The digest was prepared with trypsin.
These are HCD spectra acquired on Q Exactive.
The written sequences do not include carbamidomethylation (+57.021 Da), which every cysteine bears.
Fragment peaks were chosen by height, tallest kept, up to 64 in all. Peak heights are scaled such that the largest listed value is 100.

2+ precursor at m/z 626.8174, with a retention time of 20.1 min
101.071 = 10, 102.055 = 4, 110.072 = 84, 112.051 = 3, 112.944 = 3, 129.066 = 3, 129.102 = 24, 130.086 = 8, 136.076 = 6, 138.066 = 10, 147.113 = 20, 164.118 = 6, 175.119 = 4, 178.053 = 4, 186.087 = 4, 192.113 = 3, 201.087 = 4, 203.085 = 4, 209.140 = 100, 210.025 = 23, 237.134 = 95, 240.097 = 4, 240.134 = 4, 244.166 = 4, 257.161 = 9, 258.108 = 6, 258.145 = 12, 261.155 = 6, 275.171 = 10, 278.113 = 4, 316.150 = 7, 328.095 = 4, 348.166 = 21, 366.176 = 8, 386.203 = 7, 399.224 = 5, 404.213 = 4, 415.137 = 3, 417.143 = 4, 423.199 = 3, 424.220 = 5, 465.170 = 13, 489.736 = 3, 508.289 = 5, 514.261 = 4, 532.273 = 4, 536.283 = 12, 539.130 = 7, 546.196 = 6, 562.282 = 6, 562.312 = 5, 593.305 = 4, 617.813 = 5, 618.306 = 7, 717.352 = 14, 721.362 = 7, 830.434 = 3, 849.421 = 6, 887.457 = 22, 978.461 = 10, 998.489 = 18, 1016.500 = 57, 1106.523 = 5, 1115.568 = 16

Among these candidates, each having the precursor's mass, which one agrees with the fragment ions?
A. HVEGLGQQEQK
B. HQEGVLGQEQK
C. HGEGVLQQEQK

Option A. Matched b and y ion counts: 19 for A, 10 for B and 11 for C.

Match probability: 99%
Peak identities: 209.140 [a2], 237.134 [b2], 110.072 [H immonium], 1016.500 [y9], 129.102 [y1-H2O], 887.457 [y8], 348.166 [b3-H2O], 147.113 [y1], 998.489 [y9-H2O], 1115.568 [y10], 717.352 [y6], 536.283 [b5], 258.145 [y2-NH3], 275.171 [y2], 101.071 [Q immonium], 978.461 [b9], 257.161 [y2-H2O], 130.086 [y1-NH3], 366.176 [b3], 618.306 [parent-NH3^2+], 721.362 [b7], 386.203 [y3-H2O], 849.421 [b8], 258.108 [int QE], 399.224 [int VEGL], 617.813 [parent-H2O^2+], 508.289 [a5], 1106.523 [b10], 532.273 [y4], 102.055 [E immonium], 186.087 [int GQ], 240.097 [int QE-H2O], 593.305 [b6], 404.213 [y3], 514.261 [y4-H2O], 489.736 [b9^2+], 830.434 [y7], 423.199 [b4]